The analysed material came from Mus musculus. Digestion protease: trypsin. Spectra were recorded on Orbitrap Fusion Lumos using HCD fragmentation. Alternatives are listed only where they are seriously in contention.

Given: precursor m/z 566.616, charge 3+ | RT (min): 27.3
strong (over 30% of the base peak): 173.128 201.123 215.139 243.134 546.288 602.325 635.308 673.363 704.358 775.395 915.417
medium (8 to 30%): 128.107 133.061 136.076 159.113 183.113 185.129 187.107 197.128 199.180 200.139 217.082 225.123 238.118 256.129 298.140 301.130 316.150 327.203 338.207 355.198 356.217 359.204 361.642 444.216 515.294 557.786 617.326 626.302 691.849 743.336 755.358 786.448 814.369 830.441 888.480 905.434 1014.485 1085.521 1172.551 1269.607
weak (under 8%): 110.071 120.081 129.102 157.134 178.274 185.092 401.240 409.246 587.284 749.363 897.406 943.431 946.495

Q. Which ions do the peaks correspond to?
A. y6 = 743.336, y7 = 814.369, y8 = 915.417, y9 = 1014.485, y10 = 1085.521, y11 = 1172.551, y12 = 1269.607, y12++ = 635.308, y13++ = 691.849, y14++ = 749.363, b2 = 201.123, b3 = 316.150, y1-H2O = 129.102, y8-H2O = 897.406, y12-H2O++ = 626.302, b2-H2O = 183.113, b3-H2O = 298.140, a2 = 173.128, int PSA-H2O = 238.118, int PSA = 256.129, int PSAV = 355.198, Imm-H = 110.071

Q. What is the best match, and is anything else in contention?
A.
#1 VTDLPSAVTADQESHK (confidence 0.99)

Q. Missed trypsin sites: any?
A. Count: 0.

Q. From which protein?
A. Protein ELYS (Ahctf1, Q8CJF7), residues 1634 to 1649.

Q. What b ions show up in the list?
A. b2 and b3.